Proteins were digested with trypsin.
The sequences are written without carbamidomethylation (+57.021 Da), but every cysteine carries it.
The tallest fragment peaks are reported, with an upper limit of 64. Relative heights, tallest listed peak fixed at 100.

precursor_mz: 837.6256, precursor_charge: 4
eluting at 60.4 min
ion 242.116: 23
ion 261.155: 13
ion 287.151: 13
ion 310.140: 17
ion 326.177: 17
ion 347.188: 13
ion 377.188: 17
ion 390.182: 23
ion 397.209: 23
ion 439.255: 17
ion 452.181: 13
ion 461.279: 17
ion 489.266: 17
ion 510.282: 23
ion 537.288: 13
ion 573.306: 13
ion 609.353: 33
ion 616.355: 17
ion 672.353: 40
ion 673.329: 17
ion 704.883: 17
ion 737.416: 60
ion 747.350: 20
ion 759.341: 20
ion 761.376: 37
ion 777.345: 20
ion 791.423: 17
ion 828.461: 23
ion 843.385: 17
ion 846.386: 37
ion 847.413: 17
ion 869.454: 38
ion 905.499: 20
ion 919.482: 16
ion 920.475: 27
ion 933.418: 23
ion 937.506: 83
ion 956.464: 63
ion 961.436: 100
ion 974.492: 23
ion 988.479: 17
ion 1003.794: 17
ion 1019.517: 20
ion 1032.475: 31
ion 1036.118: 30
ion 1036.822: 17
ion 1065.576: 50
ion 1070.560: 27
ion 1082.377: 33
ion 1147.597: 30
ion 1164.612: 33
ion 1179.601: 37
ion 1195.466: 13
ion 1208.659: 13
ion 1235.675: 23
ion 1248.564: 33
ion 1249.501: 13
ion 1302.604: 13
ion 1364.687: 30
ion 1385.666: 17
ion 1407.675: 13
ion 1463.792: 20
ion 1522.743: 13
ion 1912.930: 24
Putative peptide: [Acetyl]-AQPPPDVEGDDCLPEYHHLFCPDLLQDK, probability 90%
Error: -5.3 ppm; Matched intensity: 20%; Bond coverage: 12 of 27; Residues the ladder does not order: A1-Q2, P4-V7, E8-G9, D10-L13, P14-E15, H18-F20, P22-D23, Q26-K28
Peak identities:
y3: 390.182
y5: 616.355
y7: 828.461
y8: 988.479
y11: 1385.666
y12: 1522.743
y13++: 843.385
y15++: 956.464
y25+++: 1003.794
y26+++: 1036.118
y26++++: 777.345
b2: 242.116
b7: 747.350
b9: 933.418
Further peaks fit a co-eluting peptide: LPVEAVQPLSQAFFK, 2+, precursor 837.46. Ions: b4 439.255, b5 510.282, b6 609.353, b7 737.416, y8 937.506, y9 1065.576, y11 1235.675, y13 1463.792